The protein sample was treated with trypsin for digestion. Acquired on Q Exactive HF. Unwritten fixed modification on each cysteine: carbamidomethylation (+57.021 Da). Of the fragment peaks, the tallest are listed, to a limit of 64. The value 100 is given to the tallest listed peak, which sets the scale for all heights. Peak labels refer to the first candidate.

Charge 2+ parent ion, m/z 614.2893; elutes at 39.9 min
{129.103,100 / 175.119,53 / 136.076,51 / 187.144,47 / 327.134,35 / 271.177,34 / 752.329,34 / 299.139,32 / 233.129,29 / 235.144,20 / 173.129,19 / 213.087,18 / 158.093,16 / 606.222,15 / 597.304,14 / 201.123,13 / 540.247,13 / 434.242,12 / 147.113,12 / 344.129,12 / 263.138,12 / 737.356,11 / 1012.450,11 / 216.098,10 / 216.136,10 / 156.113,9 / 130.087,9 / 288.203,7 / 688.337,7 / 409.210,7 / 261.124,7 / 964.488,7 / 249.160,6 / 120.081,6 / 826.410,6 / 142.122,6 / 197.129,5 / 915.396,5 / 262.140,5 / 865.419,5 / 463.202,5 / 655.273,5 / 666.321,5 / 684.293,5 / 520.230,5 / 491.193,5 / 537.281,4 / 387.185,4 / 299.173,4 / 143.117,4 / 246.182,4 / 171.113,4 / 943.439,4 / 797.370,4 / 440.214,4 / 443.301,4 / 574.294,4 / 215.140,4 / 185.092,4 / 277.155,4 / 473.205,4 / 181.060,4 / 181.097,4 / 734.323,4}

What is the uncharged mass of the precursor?
A neutral mass of 1226.564 Da follows from (m/z − 1.00728) × 2.

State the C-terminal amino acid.
K (lysine).

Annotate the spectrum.
147.113,y1 +K
262.140,y2 +D
409.210,y3 +F
540.247,y4 +M
655.273,y5 +D
752.329,y6 +P
915.396,y7 +Y
1012.450,y8 +P
216.136,b2 +SK
688.337,b6
129.103,y1-H2O
130.087,y1-NH3
734.323,y6-H2O
344.129,internal PDM
473.205,internal PYPD
606.222,internal PDMFD
120.081,imm. F
136.076,imm. Y

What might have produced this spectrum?
  SKPYPDMFDK (prob. 0.99)

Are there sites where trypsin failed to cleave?
None.

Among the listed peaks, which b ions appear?
b2 and b6.